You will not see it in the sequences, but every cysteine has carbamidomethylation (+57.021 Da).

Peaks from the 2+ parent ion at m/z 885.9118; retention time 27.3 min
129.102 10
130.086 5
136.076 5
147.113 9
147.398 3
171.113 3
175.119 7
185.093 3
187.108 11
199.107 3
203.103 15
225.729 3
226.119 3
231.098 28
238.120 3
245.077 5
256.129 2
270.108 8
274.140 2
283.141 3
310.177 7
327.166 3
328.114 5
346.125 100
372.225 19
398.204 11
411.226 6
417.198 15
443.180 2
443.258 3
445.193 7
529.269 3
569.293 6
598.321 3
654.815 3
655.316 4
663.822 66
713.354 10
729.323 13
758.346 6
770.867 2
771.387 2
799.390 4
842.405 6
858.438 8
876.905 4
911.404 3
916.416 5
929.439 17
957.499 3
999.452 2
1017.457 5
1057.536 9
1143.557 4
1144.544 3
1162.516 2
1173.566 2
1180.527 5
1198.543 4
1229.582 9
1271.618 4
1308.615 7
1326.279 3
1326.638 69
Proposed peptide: TEDVPGDKSICGTTYK - 90%
Mods: only the fixed ones; Calculated monoisotopic mass: 1769.8142 Da; Explained intensity: 74%; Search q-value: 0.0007; Observed mass: 1769.809 Da; Specificity: one end was not made by the enzyme
Labelled peaks: 129.102 (y1-H2O); 130.086 (y1-NH3); 136.076 (imm(Y)); 147.113 (y1); 203.103 (a2); 231.098 (b2); 245.077 (int ED); 270.108 (int PGD); 310.177 (y2); 328.114 (b3-H2O); 346.125 (b3); 398.204 (int PGDK); 411.226 (y3); 417.198 (a4); 445.193 (b4); 529.269 (y9 2+); 569.293 (y5); 598.321 (int PGDKSI); 654.815 (y12-H2O 2+); 655.316 (y12-H2O 2+ isotope); 663.822 (y12 2+); 713.354 (y13 2+); 729.323 (y6); 770.867 (y14 2+); 876.905 (parent-H2O 2+); 911.404 (b9-H2O); 1057.536 (y9); 1229.582 (y11); 1308.615 (y12-H2O); 1326.638 (y12)

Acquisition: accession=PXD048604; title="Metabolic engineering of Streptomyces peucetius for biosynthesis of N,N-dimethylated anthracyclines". The sample was prepared from Streptomyces peucetius subsp. caesius. The proteins were cleaved with trypsin. The mass spectrometer used was Q Exactive HF, with HCD as the fragmentation method.